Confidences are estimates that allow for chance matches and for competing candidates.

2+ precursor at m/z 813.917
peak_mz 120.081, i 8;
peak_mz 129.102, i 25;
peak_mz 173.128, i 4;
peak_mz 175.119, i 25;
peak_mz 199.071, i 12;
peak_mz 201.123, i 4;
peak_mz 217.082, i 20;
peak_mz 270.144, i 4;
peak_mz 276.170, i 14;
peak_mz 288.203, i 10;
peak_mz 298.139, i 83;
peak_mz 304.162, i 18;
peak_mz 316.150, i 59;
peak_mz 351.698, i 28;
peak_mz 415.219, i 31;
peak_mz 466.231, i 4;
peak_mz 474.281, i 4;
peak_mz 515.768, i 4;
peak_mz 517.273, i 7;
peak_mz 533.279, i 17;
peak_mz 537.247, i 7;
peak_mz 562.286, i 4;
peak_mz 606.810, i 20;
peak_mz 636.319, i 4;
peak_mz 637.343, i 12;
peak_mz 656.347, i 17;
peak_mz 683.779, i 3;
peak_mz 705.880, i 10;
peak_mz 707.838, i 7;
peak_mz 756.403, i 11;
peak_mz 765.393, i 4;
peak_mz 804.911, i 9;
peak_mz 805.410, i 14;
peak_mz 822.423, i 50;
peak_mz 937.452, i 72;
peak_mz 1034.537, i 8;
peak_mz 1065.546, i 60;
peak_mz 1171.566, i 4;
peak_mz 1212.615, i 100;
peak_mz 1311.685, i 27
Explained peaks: y1+ at 175.119 | y2+ at 288.203 | y3+ at 474.281 | y4+ at 637.343 | y6+ at 822.423 | y7+ at 937.452 | y8+ at 1065.546 | y8++ at 533.279 | y9+ at 1212.615 | y9++ at 606.810 | y10+ at 1311.685 | y10++ at 656.347 | y11++ at 705.880 | y12++ at 756.403 | b2+ at 217.082 | b3+ at 316.150 | b4+ at 415.219 | b5+ at 562.286 | b7+ at 805.410 | b2-H2O+ at 199.071 | b3-H2O+ at 298.139 | precursor-H2O++ at 804.911 | TV-CO internal at 173.128 | TV internal at 201.123 | FK internal at 276.170 | F immonium at 120.081
Peptide: DTVVFKDGQYWIR (confidence 0.99)
Modifications: none
Elemental formula: C76H111N19O21
Monoisotopic mass: 1625.8202 Da
Matched intensity: 85%
Neutral mass: 1625.819 Da
Order not fixed by the main ion series: G8-Q9

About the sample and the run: Taxon: Homo sapiens. The technique used to fragment the peptides was HCD.